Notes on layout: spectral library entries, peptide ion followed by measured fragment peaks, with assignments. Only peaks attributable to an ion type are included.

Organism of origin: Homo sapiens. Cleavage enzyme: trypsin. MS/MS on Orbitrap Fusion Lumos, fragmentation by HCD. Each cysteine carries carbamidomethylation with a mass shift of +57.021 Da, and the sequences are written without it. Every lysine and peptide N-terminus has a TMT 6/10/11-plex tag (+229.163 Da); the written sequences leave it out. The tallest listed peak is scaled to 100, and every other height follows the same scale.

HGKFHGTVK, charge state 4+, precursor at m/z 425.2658
{110.071, 86} [imm(H)] {120.081, 11} [imm(F)]
{184.118, 10} [b1++] {195.088, 8} [internal HG]
{230.170, 71} [whole tag] {355.884, 7} [b5+++]
{367.230, 10} [b1+] {374.891, 16} [b6+++]
{376.276, 100} [y1+] {391.258, 98} [b3++]
{420.764, 8} [precursor-H2O++++] {421.014, 11} [precursor-NH3++++]
{457.333, 8} [y2-H2O+] {464.793, 99} [b4++]
{475.344, 57} [y2+] {533.322, 16} [b5++]
{561.832, 7} [b6++] {576.390, 25} [y3+]
{615.402, 15} [y4-H2O+] {633.413, 50} [y4+]
Confidence: 0.99